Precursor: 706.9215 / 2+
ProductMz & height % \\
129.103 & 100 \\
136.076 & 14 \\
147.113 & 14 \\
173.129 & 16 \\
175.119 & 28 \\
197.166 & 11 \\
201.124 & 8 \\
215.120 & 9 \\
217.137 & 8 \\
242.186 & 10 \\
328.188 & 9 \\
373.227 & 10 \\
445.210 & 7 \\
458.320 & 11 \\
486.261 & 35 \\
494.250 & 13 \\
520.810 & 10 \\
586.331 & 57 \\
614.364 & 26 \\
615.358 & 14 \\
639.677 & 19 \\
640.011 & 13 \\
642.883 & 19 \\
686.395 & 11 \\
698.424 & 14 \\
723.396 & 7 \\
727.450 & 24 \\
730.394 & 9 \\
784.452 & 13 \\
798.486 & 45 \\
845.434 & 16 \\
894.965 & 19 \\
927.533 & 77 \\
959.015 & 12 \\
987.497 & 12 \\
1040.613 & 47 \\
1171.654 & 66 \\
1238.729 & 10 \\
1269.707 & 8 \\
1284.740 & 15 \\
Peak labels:
y8 927.533
y10 1171.654
y10^2+ 586.331
y9 1040.613
y7 798.486
y1 175.119
y5 614.364
y6 727.450
y11 1284.740
b5 615.358
b6 686.395
b11 1238.729
y9^2+ 520.810
b3 373.227
b2 242.186
internal MIEA 445.210
Best candidate: KIMIEALKPVDR (secure)
Molecular formula: C63H113N17O17S
Calculated mass: 1411.8221 Da
Precursor mass error: +4.5 ppm
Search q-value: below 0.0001
Protein: FAD synthase (ribL, Q6LYP5)
Position in protein: 59-70
Taxon: Methanococcus maripaludis
Precursor neutral mass: 1411.828 Da
Order not fixed by the main ion series: K8-D11

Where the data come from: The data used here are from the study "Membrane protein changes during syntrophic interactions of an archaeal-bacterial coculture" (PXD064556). Organisms in this study: Nitratidesulfovibrio vulgaris str. Hildenborough and Methanococcus maripaludis S2. The digesting enzyme was trypsin. The spectra come from Orbitrap Exploris 480, and fragmentation was by HCD.